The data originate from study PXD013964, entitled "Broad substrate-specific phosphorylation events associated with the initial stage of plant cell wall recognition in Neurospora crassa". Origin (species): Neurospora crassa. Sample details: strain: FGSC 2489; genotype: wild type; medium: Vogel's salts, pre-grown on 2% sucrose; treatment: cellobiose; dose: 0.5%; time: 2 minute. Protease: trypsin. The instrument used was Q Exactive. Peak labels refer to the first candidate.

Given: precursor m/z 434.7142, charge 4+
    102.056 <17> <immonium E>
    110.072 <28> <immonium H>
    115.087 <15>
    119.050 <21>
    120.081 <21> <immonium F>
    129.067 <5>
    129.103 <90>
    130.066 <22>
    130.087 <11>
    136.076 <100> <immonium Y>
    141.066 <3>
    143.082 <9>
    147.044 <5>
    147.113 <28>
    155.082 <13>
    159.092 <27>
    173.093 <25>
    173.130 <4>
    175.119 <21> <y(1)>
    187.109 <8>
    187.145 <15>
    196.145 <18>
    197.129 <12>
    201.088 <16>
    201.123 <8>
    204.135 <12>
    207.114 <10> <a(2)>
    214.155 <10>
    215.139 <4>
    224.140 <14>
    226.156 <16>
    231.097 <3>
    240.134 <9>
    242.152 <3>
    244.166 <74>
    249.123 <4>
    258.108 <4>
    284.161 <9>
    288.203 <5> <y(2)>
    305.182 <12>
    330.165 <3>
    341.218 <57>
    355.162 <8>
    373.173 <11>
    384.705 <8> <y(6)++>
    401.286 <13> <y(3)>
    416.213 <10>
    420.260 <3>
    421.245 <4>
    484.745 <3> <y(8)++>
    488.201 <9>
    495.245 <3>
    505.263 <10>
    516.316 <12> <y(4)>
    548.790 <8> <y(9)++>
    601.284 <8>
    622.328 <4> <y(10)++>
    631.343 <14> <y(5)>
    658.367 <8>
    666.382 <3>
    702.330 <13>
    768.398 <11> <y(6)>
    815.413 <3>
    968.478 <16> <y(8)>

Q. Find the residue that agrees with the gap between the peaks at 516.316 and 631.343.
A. Spacing 115.027 -> aspartate (D), residue mass 115.027.

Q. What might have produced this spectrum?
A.
1) YAEEFKAEHDDLIR [99%]

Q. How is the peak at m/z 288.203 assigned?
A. m/z 288.203 is labelled y(2), which refers to the last 2 residues (IR), charge 1+.

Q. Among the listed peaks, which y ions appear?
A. y1, y2, y3, y4, y5, y6, y8, y9 and y10.

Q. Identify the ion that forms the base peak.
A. The signal at m/z 136.076 is annotated immonium Y: the immonium ion of tyrosine.

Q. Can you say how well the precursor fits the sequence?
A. The error is +3.7 ppm relative to the theoretical m/z of 434.7126.